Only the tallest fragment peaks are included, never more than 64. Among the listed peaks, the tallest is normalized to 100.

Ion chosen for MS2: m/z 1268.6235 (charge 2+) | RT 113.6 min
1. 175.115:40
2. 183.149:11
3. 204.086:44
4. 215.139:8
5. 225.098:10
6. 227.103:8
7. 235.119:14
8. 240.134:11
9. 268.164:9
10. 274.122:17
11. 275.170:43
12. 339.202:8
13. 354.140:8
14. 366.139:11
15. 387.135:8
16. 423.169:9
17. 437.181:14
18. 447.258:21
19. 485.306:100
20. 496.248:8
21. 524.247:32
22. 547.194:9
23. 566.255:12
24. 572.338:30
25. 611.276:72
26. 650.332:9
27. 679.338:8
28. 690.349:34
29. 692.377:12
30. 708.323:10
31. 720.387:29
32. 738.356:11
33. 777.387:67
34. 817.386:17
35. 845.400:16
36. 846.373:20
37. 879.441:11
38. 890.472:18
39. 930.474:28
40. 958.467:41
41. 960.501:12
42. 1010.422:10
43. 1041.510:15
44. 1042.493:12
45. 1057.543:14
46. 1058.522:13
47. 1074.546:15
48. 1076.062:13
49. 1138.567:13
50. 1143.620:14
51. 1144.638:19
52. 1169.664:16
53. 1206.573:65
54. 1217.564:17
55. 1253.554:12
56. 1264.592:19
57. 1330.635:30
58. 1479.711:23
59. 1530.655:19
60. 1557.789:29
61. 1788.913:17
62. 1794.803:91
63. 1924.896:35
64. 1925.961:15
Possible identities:
1) AVSEHSPHLVC(+57.02)LPEC(+57.02)FTSPIGAK: 0.99
Modified residues: carbamidomethylation on C11 and carbamidomethylation on C15
Calculated mass: 2535.2250 Da
Precursor mass error: +2.9 ppm
Cleavages seen: 11 of 22
Source protein: omega-amidase (A0A5K4F420)
Protein positions: 29-51
Measured neutral mass: 2535.232 Da
Annotated peaks: 240.134 [b_3-H2O] | 268.164 [internal PIG] | 275.170 [y_3] | 339.202 [internal PIGA] | 354.140 [internal SEH] | 387.135 [internal PEC(+57.02)] | 485.306 [y_5] | 496.248 [a_5] | 524.247 [b_5] | 572.338 [y_6] | 611.276 [b_6] | 708.323 [b_7] | 720.387 [internal PHLVC(+57.02)L] | 817.386 [a_8] | 845.400 [b_8] | 930.474 [a_9] | 958.467 [b_9] | 1057.543 [b_10] | 1206.573 [y_11] | 1217.564 [b_11] | 1330.635 [b_12] | 1479.711 [y_13] | 1925.961 [y_17]

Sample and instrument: The biological material was derived from Schistosoma mansoni. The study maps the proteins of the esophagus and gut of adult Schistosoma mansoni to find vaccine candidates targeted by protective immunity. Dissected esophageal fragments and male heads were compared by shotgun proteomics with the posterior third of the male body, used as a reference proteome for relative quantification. Digestion protease: trypsin.